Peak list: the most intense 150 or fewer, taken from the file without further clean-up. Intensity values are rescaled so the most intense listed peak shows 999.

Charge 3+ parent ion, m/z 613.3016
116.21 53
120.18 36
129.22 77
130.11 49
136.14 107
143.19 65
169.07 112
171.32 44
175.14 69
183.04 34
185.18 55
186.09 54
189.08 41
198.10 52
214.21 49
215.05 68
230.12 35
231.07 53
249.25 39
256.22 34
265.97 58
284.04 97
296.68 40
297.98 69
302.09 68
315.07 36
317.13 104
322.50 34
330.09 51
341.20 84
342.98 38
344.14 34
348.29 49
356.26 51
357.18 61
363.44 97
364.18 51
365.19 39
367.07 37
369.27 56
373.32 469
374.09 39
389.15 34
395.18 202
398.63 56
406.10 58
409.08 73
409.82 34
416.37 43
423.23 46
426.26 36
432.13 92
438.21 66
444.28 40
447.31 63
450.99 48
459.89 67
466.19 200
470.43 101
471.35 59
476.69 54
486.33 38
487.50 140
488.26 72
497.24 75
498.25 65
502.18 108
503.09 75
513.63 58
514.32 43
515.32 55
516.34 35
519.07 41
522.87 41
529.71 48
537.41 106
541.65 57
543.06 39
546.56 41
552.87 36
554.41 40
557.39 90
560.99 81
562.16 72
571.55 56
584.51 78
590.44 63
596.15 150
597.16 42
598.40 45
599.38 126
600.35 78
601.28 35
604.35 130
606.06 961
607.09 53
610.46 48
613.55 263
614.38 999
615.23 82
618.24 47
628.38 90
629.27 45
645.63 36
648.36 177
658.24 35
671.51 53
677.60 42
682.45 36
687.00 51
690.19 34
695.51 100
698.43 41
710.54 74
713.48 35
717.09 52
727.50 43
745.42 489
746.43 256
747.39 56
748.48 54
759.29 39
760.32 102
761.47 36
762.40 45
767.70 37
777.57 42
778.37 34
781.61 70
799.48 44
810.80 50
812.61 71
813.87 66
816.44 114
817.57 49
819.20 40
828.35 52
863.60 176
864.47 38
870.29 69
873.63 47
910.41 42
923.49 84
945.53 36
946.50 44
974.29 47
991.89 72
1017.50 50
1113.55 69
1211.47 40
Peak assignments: 143.19: b2; 175.14: y1; 256.22: b3; 317.13: y3; 357.18: b4; 363.44: b8^2; 373.32: y7^2; 432.13: y4; 486.33: b5; 557.39: b6 or y11^2; 596.15: b13^2; 606.06: y12^2; 628.38: b7; 629.27: b7 M+1; 648.36: y6; 745.42: y7; 746.43: y7 M+1; 816.44: y8; 817.57: y8 M+1; 945.53: y9; 1113.55: y11
Best candidate: AAITEAAPPAEAPSEDAAR
How sure: firm
Other possibilities: none
Formula: C77H124N22O30
Calculated mass: 1836.8854 Da
Error: -1.3 ppm
Backbone bonds with an ion: 13 of 18
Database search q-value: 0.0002
Neutral mass: 1836.883 Da
Order taken from the database: P9-A10, S14-E15

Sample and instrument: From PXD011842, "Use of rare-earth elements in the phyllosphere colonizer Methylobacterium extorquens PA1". The sample was sourced from Methylorubrum extorquens PA1. Recorded for this sample: strain: PA1; material: bacterial cells; setting: in planta (Arabidopsis thaliana phyllosphere). Proteins were subjected to digestion with trypsin. Recorded with HCD fragmentation (instrument: Orbitrap Fusion). Fragment masses are of low resolution, good to about 0.5 m/z.